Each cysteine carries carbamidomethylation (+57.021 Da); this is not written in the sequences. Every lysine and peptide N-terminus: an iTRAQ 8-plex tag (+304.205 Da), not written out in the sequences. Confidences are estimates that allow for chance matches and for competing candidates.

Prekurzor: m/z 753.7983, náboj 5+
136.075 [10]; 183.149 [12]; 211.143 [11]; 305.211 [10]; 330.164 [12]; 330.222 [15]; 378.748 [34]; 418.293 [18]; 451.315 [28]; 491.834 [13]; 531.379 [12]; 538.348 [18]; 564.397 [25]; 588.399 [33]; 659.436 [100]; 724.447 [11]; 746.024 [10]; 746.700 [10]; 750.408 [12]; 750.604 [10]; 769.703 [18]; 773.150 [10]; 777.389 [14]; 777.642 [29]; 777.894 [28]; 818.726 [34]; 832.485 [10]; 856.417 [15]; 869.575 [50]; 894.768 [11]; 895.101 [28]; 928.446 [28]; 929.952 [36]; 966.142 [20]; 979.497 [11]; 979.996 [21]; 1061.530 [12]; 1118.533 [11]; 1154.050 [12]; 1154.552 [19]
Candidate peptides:
- LLGAPLLTDLFADYVGESHDLEHTESVSK	0.99
Mass error: -5.8 ppm; From protein: Dynein intermediate chain (PTTT1_LOCUS25691, A0A8J9S7F1); Observed mass: 3763.955 Da
Interpreted peaks: y1 (451.315) | y2 (538.348) | y4 (724.447) | y14(2+) (929.952) | y15(2+) (979.497) | y17(2+) (1118.533) | y17(3+) (746.024) | y18(2+) (1154.050) | y18(3+) (769.703) | y19(3+) (818.726) | y20(3+) (856.417) | y21(3+) (894.768) | y22(3+) (928.446) | y23(3+) (966.142) | b1 (418.293) | b2 (531.379) | b3 (588.399) | b4 (659.436) | b6 (869.575) | int(PL-CO) (183.149) | int(PL) (211.143) | int(LTD) (330.164) | immonium Y (136.075) | cleaved tag (305.211) | y21(3+) isotope (895.101) | y15(2+) isotope (979.996) | y18(2+) isotope (1154.552)

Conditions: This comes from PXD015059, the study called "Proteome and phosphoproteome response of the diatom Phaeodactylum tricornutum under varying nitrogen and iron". Organism(s): Phaeodactylum tricornutum. The proteins were cleaved with trypsin. Source instrument: LTQ Orbitrap Velos.